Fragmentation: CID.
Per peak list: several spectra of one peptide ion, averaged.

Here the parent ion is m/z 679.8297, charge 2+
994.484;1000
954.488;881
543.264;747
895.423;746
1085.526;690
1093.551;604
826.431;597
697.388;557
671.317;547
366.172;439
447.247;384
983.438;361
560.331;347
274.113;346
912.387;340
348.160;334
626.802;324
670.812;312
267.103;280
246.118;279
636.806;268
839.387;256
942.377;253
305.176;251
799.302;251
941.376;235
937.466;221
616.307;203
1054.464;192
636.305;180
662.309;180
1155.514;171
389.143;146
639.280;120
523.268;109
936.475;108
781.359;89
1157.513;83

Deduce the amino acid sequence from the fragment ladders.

The precursor at m/z 679.8297 with charge 2+ has a neutral mass of 1357.645 Da.

y ions read from the C-terminal end; the starting point is water plus a proton (19.018):
y? 305.176: +286.158 = an unresolved gap
y? 447.247: +142.071 = a mass that would fit A + A
y? 560.331: +113.084 = L/I
y? 697.388: +137.057 = H
y? 826.431: +129.043 = E
y? 954.488: +128.057 = Q
y? 1085.526: +131.038 = M
From the last y ion up to MH+: 273.13 = tentatively S + W, order unknown

b series from the N-terminal end, starting value H+ (1.007):
b2 274.113: +273.106 = tentatively S + W, order unknown
b? 799.302: +525.189 = an unresolved gap
b? 912.387: +113.085 = L/I
b? 983.438: +71.051 = A
b? 1054.464: +71.026 = A
b? 1155.514: +101.050 = T
MH+ - H2O - last b ion: 185.13 = tentatively G + K, order unknown

Sequence with mass gaps: {273.106}MQEHLAAT{185.13}. L = Leu or Ile.

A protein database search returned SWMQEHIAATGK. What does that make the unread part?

273.106: SW, 273.111 by calculation
185.13: GK, 185.116 by calculation
Calculated mass 1357.645 Da; observed 1357.645 Da.

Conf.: 0.99
Fragment annotation:
m/z 246.118: a2
m/z 267.103: internal EH
m/z 274.113: b2
m/z 305.176: y3
m/z 389.143: internal MQE
m/z 447.247: y5
m/z 543.264: y10++
m/z 560.331: y6
m/z 636.305: y11++
m/z 636.806: y11++ M+1
m/z 670.812: p-H2O++
m/z 671.317: p-NH3++
m/z 697.388: y7
m/z 799.302: b6
m/z 826.431: y8
m/z 912.387: b7
m/z 936.475: y9-H2O
m/z 937.466: y9-NH3
m/z 954.488: y9
m/z 983.438: b8
m/z 1054.464: b9
m/z 1085.526: y10
m/z 1155.514: b10